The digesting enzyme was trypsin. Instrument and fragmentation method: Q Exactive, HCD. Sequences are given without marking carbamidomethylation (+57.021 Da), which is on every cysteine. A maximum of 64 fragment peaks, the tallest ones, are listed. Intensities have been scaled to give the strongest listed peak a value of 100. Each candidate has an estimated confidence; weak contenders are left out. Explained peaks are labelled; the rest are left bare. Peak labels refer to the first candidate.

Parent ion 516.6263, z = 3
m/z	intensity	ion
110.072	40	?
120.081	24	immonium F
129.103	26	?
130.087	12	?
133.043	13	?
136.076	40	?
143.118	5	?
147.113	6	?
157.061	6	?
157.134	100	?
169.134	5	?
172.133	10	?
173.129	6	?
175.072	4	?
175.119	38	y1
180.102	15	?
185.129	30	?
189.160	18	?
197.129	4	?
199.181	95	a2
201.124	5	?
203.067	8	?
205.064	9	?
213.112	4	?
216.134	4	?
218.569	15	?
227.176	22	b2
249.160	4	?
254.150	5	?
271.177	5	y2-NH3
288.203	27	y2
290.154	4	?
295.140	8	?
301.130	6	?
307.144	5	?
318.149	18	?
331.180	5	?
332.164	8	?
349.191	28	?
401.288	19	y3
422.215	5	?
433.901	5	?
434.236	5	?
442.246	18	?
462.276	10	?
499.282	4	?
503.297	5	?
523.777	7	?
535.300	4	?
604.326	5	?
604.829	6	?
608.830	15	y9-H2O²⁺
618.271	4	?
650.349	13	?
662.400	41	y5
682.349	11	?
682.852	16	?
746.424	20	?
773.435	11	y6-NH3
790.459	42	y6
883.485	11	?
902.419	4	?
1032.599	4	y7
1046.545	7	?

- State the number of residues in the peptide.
  12 residues in total.

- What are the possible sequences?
  LLSDSK(gg)QFNILR
ID confidence: firm, 99%